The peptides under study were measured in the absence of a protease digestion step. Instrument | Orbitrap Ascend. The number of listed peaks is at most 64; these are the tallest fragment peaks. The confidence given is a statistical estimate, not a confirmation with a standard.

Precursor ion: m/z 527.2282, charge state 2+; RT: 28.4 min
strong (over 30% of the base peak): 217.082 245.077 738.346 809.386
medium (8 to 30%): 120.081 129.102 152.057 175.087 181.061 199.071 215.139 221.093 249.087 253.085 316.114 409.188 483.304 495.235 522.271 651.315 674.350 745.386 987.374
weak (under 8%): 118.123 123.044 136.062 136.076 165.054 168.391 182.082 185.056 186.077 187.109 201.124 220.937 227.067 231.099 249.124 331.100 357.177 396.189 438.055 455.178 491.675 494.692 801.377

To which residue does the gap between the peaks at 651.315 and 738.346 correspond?
The observed gap, 87.031, agrees with the residue mass of serine (S), 87.032.

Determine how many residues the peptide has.
It has 9 residues.

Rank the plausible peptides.
DEASELRSM[Oxidation] 99%

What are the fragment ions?
253.085,y_2
409.188,y_3
522.271,y_4
651.315,y_5
738.346,y_6
809.386,y_7
245.077,b_2
316.114,b_3
801.377,b_7
674.350,y_6-CH4SO
745.386,y_7-CH4SO
396.189,y_7-H2O^2
227.067,b_2-H2O
217.082,a_2
495.235,p-CH4SO^2